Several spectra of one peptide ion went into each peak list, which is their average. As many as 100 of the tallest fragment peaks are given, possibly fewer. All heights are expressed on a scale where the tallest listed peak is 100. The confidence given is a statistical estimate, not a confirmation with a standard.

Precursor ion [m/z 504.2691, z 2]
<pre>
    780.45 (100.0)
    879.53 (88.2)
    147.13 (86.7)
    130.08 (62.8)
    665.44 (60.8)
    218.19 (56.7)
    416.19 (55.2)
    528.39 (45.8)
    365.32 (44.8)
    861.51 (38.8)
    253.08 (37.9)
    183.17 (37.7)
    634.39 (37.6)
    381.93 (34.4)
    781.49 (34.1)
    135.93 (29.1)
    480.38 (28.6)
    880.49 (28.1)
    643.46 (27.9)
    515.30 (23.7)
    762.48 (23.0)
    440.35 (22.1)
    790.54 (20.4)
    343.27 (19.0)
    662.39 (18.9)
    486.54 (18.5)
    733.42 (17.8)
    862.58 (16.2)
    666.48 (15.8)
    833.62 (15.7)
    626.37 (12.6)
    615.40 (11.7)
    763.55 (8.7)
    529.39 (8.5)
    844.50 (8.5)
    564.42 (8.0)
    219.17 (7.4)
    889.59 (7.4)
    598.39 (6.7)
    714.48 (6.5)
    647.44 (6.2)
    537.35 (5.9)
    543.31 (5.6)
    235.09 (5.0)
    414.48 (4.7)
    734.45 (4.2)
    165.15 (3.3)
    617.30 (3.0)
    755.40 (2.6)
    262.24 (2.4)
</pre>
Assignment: KVDHYFAK (confidence 0.99)
Chemical formula: C48H70N12O12; Theoretical neutral mass: 1006.5236 Da; Share of listed intensity explained: 63%; Stretches of unproven order: none
Fragment assignments:
* 147.13 = y(1)+
* 218.19 = y(2)+
* 343.27 = b(3)+
* 365.32 = y(3)+
* 440.35 = y(7)++
* 480.38 = b(4)+
* 528.39 = y(4)+
* 529.39 = y(4)+ isotope
* 615.40 = a(5)+
* 626.37 = b(5)-NH3+
* 643.46 = b(5)+
* 647.44 = y(5)-H2O+
* 665.44 = y(5)+
* 666.48 = y(5)+ isotope
* 762.48 = y(6)-H2O+ or a(6)+
* 780.45 = y(6)+
* 781.49 = y(6)+ isotope
* 790.54 = b(6)+
* 844.50 = b(7)-NH3+
* 861.51 = b(7)+
* 862.58 = b(7)+ isotope
* 879.53 = y(7)+
* 880.49 = y(7)+ isotope

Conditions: The analysed material came from Zea mays. These are HCD spectra. Low-resolution MS/MS; allow 0.5 m/z on fragment masses.